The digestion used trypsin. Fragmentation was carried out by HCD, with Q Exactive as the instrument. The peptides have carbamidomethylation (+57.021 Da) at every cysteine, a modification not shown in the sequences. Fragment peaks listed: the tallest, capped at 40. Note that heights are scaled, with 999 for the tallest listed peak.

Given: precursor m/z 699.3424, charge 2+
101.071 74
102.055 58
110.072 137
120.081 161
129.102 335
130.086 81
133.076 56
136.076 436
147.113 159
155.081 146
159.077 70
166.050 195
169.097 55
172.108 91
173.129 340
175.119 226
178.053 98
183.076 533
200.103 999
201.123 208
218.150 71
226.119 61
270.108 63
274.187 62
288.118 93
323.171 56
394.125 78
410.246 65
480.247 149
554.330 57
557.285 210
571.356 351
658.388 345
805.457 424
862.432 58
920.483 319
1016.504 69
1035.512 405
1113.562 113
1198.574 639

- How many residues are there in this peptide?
  Peptide length = 12 residues.

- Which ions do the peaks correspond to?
  175.119 = y1 +R, 274.187 = y2 +V, 571.356 = y5 +PSI, 658.388 = y6 +S, 805.457 = y7 +F, 920.483 = y8 +D, 1035.512 = y9 +D, 1198.574 = y10 +Y, 200.103 = b2 +AQ, 554.330 = y5-NH3, 183.076 = b2-NH3, 172.108 = a2, 173.129 = internal SI-CO, 201.123 = internal SI, 394.125 = internal YDD, 101.071 = Imm-Q, 120.081 = Imm-F, 136.076 = Imm-Y

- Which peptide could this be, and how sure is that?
  1) AQYDDFSPSIVR 0.99

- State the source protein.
  NADP-reducing hydrogenase subunit HndC (hndD, F4LQL4, Tepidanaerobacter acetatoxydans), residues 132 to 143.

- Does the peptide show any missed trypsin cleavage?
  Missed sites: 0.